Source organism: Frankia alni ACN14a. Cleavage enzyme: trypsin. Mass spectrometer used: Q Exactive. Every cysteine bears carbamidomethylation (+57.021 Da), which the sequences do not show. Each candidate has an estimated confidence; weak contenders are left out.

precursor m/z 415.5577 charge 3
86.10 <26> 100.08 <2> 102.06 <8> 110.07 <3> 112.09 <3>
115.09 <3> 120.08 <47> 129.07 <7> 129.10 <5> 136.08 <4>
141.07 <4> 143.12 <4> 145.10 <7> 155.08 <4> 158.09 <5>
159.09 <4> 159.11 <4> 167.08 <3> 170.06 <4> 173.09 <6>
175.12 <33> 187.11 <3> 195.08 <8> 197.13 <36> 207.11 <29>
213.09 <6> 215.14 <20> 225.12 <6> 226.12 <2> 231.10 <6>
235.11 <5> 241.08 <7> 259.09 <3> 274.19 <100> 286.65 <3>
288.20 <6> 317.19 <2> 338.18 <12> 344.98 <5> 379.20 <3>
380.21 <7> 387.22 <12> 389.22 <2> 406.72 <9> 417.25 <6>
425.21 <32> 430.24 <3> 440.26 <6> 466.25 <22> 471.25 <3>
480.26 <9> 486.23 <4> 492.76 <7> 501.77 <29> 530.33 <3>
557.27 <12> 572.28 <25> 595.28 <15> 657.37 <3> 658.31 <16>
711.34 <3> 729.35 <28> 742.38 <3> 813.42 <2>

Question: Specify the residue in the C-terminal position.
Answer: Residue: arginine (R).

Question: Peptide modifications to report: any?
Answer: No, none.

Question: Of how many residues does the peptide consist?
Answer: A total of 11 residues.

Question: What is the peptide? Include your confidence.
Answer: ELATAVRDDVR (99%)

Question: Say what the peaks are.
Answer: {"y2": 274.19, "y1": 175.12, "y9++": 501.77, "immonium L/I": 86.10, "y8++": 466.25, "a2": 215.14, "a1": 102.06, "y6++": 380.21, "y9-H2O++": 492.76, "b2-H2O": 225.12, "y1-NH3": 158.09, "y4-H2O": 486.23, "immonium R-NH3": 112.09, "y6-NH3": 742.38, "y3": 389.22, "y7-NH3": 813.42}

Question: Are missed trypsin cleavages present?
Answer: Yes, 1: after R7.

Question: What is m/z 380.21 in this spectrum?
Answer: That's y6++ at m/z 380.21, in other words the last 6 residues (VRDDVR), charge 2+.

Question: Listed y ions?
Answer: y1, y2, y3, y6, y8 and y9.